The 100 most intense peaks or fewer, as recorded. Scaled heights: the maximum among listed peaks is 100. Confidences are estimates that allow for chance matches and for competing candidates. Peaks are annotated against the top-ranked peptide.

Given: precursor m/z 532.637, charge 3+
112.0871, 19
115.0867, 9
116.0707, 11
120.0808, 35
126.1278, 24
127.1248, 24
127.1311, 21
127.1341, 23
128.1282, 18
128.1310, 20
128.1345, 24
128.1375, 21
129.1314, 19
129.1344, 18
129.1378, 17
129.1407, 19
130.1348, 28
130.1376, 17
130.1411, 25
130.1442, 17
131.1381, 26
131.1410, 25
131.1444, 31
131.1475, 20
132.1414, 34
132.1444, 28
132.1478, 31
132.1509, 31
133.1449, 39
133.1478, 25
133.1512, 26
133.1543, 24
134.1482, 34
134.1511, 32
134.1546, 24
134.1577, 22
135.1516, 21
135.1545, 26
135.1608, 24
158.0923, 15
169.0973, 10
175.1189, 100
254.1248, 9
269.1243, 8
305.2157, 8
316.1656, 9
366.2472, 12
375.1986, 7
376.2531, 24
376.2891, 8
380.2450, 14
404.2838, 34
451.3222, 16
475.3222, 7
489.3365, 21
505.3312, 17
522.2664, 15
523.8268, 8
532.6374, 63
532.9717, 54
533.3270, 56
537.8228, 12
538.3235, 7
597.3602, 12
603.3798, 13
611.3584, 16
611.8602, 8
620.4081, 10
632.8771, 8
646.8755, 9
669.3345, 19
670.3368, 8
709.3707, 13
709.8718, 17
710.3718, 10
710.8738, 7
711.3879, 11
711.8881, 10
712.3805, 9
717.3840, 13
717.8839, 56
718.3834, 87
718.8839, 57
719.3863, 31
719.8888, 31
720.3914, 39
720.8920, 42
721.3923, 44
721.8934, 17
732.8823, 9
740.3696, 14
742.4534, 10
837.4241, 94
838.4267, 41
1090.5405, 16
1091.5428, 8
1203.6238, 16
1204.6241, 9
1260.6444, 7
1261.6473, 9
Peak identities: 175.1189 y1+ +R, 375.1986 y3+ +AE, 522.2664 y4+ +F, 669.3345 y5+ +F, 740.3696 y6+ +A, 837.4241 y7+ +P, 376.2531 b1+ +[+304.2071]-A, 489.3365 b2+ +L, 603.3798 b3+ +N, 380.2450 b4++ +R, 537.8228 b7++ +PAF, 611.3584 b8++ +F, 646.8755 b9++ +A, 158.0923 y1-NH3+, 1090.5405 y9-NH3+, 1203.6238 y10-NH3+, 742.4534 b4-NH3+, 532.6374 parent+++, 169.0973 PA internal, 316.1656 PAF internal, 112.0871 immonium R-NH3, 120.0808 immonium F, 305.2157 cleaved tag, 126.1278 reporter, 127.1248 reporter, 127.1311 reporter, 127.1341 reporter, 128.1282 reporter, 128.1310 reporter, 128.1345 reporter, 128.1375 reporter, 129.1314 reporter, 129.1344 reporter, 129.1378 reporter, 129.1407 reporter, 130.1348 reporter, 130.1376 reporter, 130.1411 reporter, 130.1442 reporter, 131.1381 reporter, 131.1410 reporter, 131.1444 reporter, 131.1475 reporter, 132.1414 reporter, 132.1444 reporter, 132.1478 reporter, 132.1509 reporter, 133.1449 reporter, 133.1478 reporter, 133.1512 reporter, 133.1543 reporter, 134.1482 reporter, 134.1511 reporter, 134.1546 reporter, 134.1577 reporter, 135.1516 reporter, 135.1545 reporter, 135.1608 reporter, 532.9717 parent+++ isotope, 538.3235 b7++ isotope, 611.8602 b8++ isotope, 670.3368 y5+ isotope, 838.4267 y7+ isotope, 1091.5428 y9-NH3+ isotope, 1204.6241 y10-NH3+ isotope
Ranked matches: {"[+304.2071]-ALNRPAFFAER": "99%"}
Chemical formula: C67[13C]7H115N19[15N]2O18
Share of listed intensity explained: 68%
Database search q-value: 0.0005
Taxon: Homo sapiens

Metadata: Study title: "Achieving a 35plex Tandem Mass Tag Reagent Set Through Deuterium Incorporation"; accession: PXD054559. Species: Homo sapiens. Sample conditions: material: cells. The enzyme used for digestion was trypsin. Fragmentation type: HCD.